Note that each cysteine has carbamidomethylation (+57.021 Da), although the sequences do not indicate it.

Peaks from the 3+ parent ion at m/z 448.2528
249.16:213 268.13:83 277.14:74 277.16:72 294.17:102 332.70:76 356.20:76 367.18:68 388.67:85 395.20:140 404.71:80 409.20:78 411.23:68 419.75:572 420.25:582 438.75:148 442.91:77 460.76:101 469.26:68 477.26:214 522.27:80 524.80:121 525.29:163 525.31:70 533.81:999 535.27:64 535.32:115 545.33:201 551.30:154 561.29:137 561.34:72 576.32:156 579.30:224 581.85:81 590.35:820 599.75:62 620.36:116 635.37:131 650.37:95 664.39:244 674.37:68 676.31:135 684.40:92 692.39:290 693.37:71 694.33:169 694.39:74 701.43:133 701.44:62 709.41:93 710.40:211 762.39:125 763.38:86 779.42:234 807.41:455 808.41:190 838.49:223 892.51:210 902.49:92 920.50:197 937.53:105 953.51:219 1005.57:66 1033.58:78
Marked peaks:
545.33: y5
701.43: y6
838.49: y7
419.75: y7++
953.51: y8
477.26: y8++
533.81: y9++
590.35: y10++
277.16: b2
684.40: y6-NH3
411.23: y7-NH3++
524.80: y9-H2O++
525.29: y9-NH3++
249.16: a2
420.25: y7++ 13C
Proposed peptides:
1. YLLDHRPTSLK	99%
Chemical formula: C61H99N17O17 | Monoisotopic mass: 1341.7405 Da | Explained intensity: 44% | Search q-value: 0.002 | Order not shown by the fragments: P7-K11

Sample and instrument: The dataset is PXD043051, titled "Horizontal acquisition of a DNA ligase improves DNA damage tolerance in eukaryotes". Taxonomy: Adineta vaga. Recorded for this sample: material: whole animal soluble protein extract. enzyme=trypsin. Mass spectrometer used: timsTOF Pro.